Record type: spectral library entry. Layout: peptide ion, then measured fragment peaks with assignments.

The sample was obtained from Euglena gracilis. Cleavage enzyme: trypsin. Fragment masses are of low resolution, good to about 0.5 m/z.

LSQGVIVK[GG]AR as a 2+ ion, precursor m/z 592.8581
201.11	4	b2+
285.13	4	?
291.12	4	?
311.14	4	b3-H2O+
315.15	4	?
342.13	4	?
350.69	5	y5++
355.14	3	?
368.17	4	b4-H2O+
372.16	16	?
373.16	9	?
386.18	4	b4+
397.21	5	?
397.72	4	?
427.24	4	?
440.22	5	?
440.23	4	?
457.25	13	a5+
471.25	8	y3-NH3+
483.77	8	?
484.26	6	?
484.76	4	?
484.78	4	?
485.25	14	b5+
485.73	5	?
488.27	26	y3+
489.27	6	y3+ isotope
511.26	4	?
527.78	4	?
536.29	12	y9++
536.30	5	?
563.29	6	?
568.79	5	?
575.82	5	?
587.34	70	y4+
587.36	10	?
588.33	5	?
588.34	15	?
589.34	9	?
598.32	4	b6+
599.34	5	?
632.76	4	?
643.92	5	?
682.42	4	y5-H2O+
700.43	100	y5+
701.43	37	y5+ isotope
702.43	6	?
702.44	4	?
799.50	28	y6+
800.50	8	y6+ isotope
800.51	5	?
856.52	69	y7+
856.55	5	?
856.56	4	?
857.52	34	?
857.54	10	?
858.51	4	?
858.53	17	?
859.42	4	?
859.53	7	?
861.05	4	?
984.57	5	y8+
984.60	4	?
985.59	9	?
Match probability: 0.99

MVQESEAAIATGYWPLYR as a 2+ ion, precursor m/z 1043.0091
400.16	18	?
451.24	19	y3+
501.14	21	?
513.25	20	?
531.19	19	?
548.30	73	y4+
557.71	17	?
592.26	18	?
599.23	18	?
614.20	22	?
616.21	18	?
630.19	22	?
632.21	51	?
688.27	18	?
704.27	37	b6+
734.37	28	?
734.39	29	y5+
745.30	20	?
775.31	17	b7+
819.55	22	?
846.35	41	b8+
847.37	32	?
897.45	19	y6+
899.43	35	?
922.43	18	?
940.49	18	?
954.46	27	y7+
955.47	19	y7+ isotope
962.48	23	?
967.55	18	?
987.12	21	?
1013.84	17	?
1027.74	20	?
1030.48	28	b10+
1033.47	20	?
1034.46	21	?
1034.48	27	?
1034.96	26	?
1035.47	18	?
1035.66	17	?
1035.91	17	?
1036.45	22	?
1045.02	53	?
1045.27	54	?
1045.33	19	?
1045.45	57	?
1045.47	82	?
1045.49	25	?
1045.52	47	?
1045.54	20	?
1045.77	100	?
1056.52	39	?
1056.55	19	?
1078.77	20	?
1089.47	20	?
1090.61	24	?
1094.13	17	?
1107.20	19	?
1109.53	20	y9-NH3+
1126.56	62	y9+
1127.56	27	y9+ isotope
1225.64	17	?
1237.61	17	?
1239.65	35	y10+
Match probability: 0.99

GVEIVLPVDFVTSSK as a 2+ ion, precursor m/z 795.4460
258.12	2	a3+
270.15	3	?
286.11	22	b3+
321.15	3	y3+
342.17	2	?
354.17	3	?
369.22	3	?
370.11	6	?
385.18	3	?
399.20	51	b4+
455.26	3	?
467.26	3	?
470.27	20	a5+
490.23	3	y9++
490.25	3	?
498.27	50	b5+
499.27	5	b5+ isotope
500.27	2	?
512.29	9	?
555.64	2	?
558.27	2	?
558.70	2	?
566.33	3	?
583.36	5	a6+
584.36	5	?
611.35	22	b6+
612.36	9	b6+ isotope
613.37	2	?
659.32	3	?
668.34	3	y6+
670.89	3	?
676.98	2	?
718.37	2	?
763.96	3	?
783.37	6	y7+
787.41	3	?
830.42	3	?
844.33	2	?
846.82	2	?
855.09	2	?
891.01	3	?
895.14	3	?
898.75	2	?
906.64	2	?
930.53	6	?
950.91	3	?
979.50	100	y9+
980.51	48	y9+ isotope
981.50	10	?
982.51	3	?
983.05	2	?
1003.39	3	?
1012.30	3	?
1014.01	3	?
1092.59	35	y10+
1093.59	12	y10+ isotope
1093.62	2	?
1094.59	11	?
1117.27	3	?
1166.64	2	?
1191.66	20	y11+
1191.70	3	?
1192.66	6	?
1192.68	3	?
Match probability: 0.99